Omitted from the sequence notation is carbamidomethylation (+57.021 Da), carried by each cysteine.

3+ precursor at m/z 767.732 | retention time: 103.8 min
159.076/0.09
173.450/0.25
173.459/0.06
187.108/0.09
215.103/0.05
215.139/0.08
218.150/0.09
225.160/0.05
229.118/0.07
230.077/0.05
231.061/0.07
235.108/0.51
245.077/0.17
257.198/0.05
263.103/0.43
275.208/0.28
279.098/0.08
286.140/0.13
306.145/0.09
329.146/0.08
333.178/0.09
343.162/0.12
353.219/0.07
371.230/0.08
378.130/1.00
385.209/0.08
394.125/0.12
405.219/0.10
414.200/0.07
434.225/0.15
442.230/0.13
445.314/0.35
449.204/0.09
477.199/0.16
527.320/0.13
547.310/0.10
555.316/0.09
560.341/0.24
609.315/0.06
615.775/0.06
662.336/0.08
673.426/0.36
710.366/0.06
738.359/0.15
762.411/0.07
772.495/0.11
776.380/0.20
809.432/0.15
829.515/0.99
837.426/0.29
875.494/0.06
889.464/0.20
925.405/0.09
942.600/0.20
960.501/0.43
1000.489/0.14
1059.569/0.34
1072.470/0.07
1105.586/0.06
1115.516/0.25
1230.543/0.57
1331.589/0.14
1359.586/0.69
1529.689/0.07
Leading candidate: TGFFREVYDDEIGVIDGIKK
Match probability: 99%
Next best: none
Theoretical neutral mass: 2300.1689 Da; Explained intensity: 53%; Cleavages seen: 15 of 19; From protein: Glutaconyl-CoA decarboxylase subunit alpha (gcdA, D5RC23); Residues: 260-279; Neutral mass: 2300.174 Da; Order not shown by the fragments: T1-G2, F4-R5, G17-I18
Peak annotations:
  159.08 b2+
  229.12 int(EV)
  231.06 int(DD)
  245.08 int(DE)
  257.20 y2-H2O+
  275.21 y2+
  279.10 int(YD)
  286.14 int(IDG)
  306.15 b3+
  385.21 int(GVID)
  394.13 int(YDD)
  445.31 y4+
  527.32 y10-H2O++
  560.34 y5+
  609.32 b5+
  615.78 b10++
  673.43 y6+
  710.37 a6+
  738.36 b6+
  772.50 y7+
  809.43 a7+
  829.52 y8+
  837.43 b7+
  942.60 y9+
  1000.49 b8+
  1115.52 b9+
  1230.54 b10+
  1331.59 a11+
  1359.59 b11+
  1529.69 b13+
Likely co-fragmented peptide: DFDVVAINDLTDAK [z=2] - y2+ 218.15, b2+ 263.10, y3+ 333.18, b3+ 378.13, y4+ 434.23, b4+ 477.20, y5+ 547.31, y6+ 662.34, y7+ 776.38, y8+ 889.46, y9+ 960.50, y10+ 1059.57

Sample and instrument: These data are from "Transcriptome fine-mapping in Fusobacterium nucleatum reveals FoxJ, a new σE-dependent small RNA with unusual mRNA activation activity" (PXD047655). In terms of species, the sample is from Fusobacterium nucleatum subsp. nucleatum ATCC 23726. Conditions of this sample: strain: ATCC 23726; material: cells; genome: NZ_CP028109.1. The digesting enzyme was trypsin. Instrument: Orbitrap Fusion; fragmentation: HCD.